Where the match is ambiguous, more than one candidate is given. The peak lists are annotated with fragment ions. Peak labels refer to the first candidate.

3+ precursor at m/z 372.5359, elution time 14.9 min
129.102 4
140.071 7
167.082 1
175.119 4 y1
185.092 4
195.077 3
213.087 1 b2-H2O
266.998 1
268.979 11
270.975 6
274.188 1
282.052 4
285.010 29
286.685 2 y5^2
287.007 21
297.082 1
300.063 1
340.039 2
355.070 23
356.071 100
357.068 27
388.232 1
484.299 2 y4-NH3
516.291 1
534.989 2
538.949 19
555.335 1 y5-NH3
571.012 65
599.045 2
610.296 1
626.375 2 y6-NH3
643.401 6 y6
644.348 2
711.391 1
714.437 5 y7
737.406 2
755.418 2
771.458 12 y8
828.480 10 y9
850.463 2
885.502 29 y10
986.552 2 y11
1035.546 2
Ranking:
1) ETGGGAAAVARR: 99%
Elemental formula: C44H78N18O16; Monoisotopic mass: 1114.5843 Da; Precursor error: +1.4 ppm; Explained intensity: 18%; Bonds covered: 8 of 11; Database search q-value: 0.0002; Precursor neutral mass: 1114.586 Da; Order not fixed by the main ion series: A8-R11

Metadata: Source organism: Homo sapiens. Experimental condition: material: primary tumor tissue (colon); clinical group: colorectal adenocarcinoma; extract: HLA class I peptides (W6/32 immunoprecipitation). Enzyme field: none; sample not digested. The data come from Orbitrap Ascend.